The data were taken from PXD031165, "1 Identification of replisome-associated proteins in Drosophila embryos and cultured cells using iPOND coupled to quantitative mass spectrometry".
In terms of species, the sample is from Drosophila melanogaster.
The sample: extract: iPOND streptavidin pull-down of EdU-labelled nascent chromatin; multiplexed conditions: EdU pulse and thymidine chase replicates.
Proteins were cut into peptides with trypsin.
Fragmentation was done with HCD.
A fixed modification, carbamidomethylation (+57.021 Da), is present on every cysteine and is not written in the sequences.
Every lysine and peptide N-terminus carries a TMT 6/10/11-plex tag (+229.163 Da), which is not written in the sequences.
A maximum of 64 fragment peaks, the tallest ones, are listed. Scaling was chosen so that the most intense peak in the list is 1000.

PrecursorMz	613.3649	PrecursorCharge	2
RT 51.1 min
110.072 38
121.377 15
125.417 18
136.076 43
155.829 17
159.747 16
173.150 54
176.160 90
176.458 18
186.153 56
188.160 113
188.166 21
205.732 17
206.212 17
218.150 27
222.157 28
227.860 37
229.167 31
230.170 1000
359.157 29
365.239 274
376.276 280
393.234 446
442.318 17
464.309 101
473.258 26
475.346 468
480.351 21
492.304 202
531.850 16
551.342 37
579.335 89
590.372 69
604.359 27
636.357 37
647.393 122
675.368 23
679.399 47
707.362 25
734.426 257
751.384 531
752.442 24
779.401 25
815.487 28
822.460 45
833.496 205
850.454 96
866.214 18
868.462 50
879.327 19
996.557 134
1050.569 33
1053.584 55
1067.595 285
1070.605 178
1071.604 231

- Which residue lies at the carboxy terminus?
  Lysine, i.e. K.

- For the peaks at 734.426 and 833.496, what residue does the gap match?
  The distance between the peaks is 99.070, which fits the residue mass of valine (V), 99.068.

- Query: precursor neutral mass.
  M = (m/z − 1.00728) × 2 = 1224.715 Da.

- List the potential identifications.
  YVSGDVK 99%

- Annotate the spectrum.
  136.08 imm. Y; 230.17 whole tag; 359.16 int. VSGD; 365.24 a1; 376.28 y1; 393.23 b1; 464.31 a2; 475.35 y2; 492.30 b2; 551.34 a3; 579.34 b3; 590.37 y3; 604.36 precursor-H2O^2+; 636.36 b4; 647.39 y4; 734.43 y5; 751.38 b5; 815.49 y6-H2O; 822.46 a6; 833.50 y6; 850.45 b6

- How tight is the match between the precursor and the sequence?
  Referenced to the computed m/z of 613.3633, the error is +2.7 ppm.